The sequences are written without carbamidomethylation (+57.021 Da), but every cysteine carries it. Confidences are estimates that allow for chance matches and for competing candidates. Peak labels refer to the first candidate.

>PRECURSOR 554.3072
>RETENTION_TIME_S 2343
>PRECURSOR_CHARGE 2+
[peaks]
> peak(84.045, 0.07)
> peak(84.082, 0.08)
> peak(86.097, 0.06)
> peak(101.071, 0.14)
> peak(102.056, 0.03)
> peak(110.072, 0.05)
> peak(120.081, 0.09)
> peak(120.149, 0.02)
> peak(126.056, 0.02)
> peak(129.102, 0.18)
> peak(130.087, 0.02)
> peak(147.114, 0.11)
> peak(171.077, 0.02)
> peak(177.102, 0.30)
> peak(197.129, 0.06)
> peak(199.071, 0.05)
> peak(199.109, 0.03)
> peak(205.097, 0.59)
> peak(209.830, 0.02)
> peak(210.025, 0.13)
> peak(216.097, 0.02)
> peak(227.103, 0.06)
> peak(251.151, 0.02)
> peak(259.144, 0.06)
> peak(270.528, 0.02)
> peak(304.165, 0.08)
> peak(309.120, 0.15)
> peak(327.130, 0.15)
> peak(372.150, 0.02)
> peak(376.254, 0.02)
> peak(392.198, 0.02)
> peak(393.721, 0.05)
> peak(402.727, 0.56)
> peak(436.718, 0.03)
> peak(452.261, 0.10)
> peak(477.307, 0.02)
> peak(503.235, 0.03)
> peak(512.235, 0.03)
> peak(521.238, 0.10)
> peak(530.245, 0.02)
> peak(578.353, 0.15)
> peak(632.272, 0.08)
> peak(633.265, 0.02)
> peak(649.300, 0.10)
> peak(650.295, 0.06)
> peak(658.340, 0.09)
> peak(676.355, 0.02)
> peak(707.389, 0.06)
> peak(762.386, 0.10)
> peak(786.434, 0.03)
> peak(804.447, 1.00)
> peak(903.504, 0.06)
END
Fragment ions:
147.114  y1 +K
376.254  y3 +TK
477.307  y4 +T
578.353  y5 +T
707.389  y6 +E
804.447  y7 +P
402.727  y7^2
903.504  y8 +V
452.261  y8^2
205.097  b2 +GF
304.165  b3 +V
129.102  y1-18
130.087  y1-17
786.434  y7-18
393.721  y7-18^2
177.102  a2
197.129  internal VP
199.109  internal PE-28
227.103  internal PE
530.245  internal PETTT
658.340  internal PETTTK
84.045  E-18 immonium
84.082  K-17 immonium
102.056  E immonium
120.081  F immonium
Ranked matches:
1. GFVPETTTKK [99%]
Modified residues: none
Cleavages seen: 7 of 9
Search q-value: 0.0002
Order taken from the database: G1-F2, T8-K9
Likely co-fragmented peptide: ESQIQENMK (2+, m/z 553.76): y3 392.198, y4 521.238, y5 649.300, y6 762.386

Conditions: Source organism: Arabidopsis thaliana. Experimental condition: strain: Col-0; material: flower buds. Proteolysis: trypsin. The spectra were recorded on Q Exactive.